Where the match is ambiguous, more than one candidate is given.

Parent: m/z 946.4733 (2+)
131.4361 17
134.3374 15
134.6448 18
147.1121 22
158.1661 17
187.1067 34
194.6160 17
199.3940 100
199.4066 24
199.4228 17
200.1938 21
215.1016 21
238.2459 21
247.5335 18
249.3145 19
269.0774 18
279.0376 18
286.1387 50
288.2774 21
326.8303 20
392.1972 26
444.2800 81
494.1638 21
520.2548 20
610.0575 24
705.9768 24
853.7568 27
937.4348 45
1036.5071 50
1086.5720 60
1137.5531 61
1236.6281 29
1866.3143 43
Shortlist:
1. DVAVGDVVTVGEC(triox)RPLSK | 35%
Precursor neutral mass: 1890.932 Da
Fragment ions:
147.1121  y1
187.1067  a2
215.1016  b2
286.1387  b3
444.2800  y4
494.1638  int GEC(triox)R
937.4348  y8
1036.5071  y9
1137.5531  y10
1236.6281  y11

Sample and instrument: Biological source: Schistosoma mansoni. Recorded for this sample: material: esophageal fragment of adult worm; time: adult, 45 days after mouse infection. Digestion was done with trypsin. The spectra were recorded on Q Exactive HF.